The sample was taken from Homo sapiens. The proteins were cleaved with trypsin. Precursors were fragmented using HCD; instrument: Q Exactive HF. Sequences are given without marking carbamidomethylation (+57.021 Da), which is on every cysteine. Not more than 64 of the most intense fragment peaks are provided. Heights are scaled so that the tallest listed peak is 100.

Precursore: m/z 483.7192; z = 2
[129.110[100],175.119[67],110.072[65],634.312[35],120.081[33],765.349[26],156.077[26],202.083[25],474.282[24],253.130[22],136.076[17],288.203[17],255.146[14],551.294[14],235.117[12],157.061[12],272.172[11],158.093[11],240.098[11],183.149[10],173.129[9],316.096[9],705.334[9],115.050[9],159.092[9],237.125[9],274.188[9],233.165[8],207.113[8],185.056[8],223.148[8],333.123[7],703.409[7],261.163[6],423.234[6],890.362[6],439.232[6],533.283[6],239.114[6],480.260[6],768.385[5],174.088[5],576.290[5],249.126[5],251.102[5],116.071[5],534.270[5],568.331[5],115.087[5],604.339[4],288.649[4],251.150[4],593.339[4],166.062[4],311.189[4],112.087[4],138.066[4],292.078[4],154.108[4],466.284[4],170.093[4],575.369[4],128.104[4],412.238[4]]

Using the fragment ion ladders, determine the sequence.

Precursor (2+) at m/z 483.7192: neutral mass 965.424 Da.

y series, read from the C-terminus, beginning at water plus a proton (19.018):
y1 175.119: +156.101 = R
y2 288.203: +113.084 = L/I
y3 474.282: +186.079 = W
y4 634.312: +160.030 = C(+57.02)
y5 765.349: +131.037 = M
Delta (MH+ - last y): 201.08 = a gap, perhaps N + S

b series, N-terminal end first, starting from the mass of a proton (1.007):
b2 202.083: +201.076 = a gap, perhaps N + S
b3 333.123: +131.040 = M

From these steps alone: <gap 201.076>MCWLR. L is written for L/I.

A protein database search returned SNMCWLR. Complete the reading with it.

201.076: SN, 201.075 by calculation
The peptide's calculated mass is 965.421 Da.

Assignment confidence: 99%
Fragment assignments: 175.119 y1, 634.312 y4, 765.349 y5, 202.083 b2, 474.282 y3, 288.203 y2, 158.093 y1-NH3, 316.096 b3-NH3, 159.092 Imm-W, 185.056 b2-NH3, 333.123 b3, 174.088 a2, 112.087 Imm-R-NH3